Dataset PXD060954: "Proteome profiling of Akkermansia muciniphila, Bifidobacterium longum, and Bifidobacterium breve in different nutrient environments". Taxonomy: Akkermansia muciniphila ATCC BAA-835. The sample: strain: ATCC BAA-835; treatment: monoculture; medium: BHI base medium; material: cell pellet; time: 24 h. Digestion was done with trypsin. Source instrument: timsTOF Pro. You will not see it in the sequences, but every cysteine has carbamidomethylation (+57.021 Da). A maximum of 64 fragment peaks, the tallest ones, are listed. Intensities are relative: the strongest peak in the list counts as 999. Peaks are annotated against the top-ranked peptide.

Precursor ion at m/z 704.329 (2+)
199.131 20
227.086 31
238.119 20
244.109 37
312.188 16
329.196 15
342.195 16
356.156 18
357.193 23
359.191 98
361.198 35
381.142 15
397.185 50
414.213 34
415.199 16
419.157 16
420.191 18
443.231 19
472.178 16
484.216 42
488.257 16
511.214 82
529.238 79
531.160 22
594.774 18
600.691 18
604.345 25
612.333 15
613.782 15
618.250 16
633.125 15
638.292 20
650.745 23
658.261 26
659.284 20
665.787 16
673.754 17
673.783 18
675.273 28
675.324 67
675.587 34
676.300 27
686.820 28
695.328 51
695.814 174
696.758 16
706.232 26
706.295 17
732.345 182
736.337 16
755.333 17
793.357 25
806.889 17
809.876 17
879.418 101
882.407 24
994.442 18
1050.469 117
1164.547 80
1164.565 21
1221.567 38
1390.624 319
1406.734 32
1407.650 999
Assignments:
- y3, 359.191
- y7, 675.324
- y8, 732.345
- y9, 879.418
- y10, 994.442
- y12, 1164.547
- y13, 1221.567
- b2, 244.109
- b3, 357.193
- b4, 414.213
- b5, 529.238
- b6, 676.300
- a3, 329.196
- parent-H2O(2+), 695.328
- parent-NH3(2+), 695.814
- parent, 1407.650
Match: WGIGDFGSTGAPDK
ID confidence: almost certain, 99%
Formula: C63H90N16O21; Calculated monoisotopic mass: 1406.6466 Da; Share of listed intensity explained: 58%; Cleavages seen: 8 of 13; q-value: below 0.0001; Source protein: Sulfatase (Amuc_0491, B2UNV9); Position in protein: 137-150; Organism: Akkermansia muciniphila; Observed mass: 1406.643 Da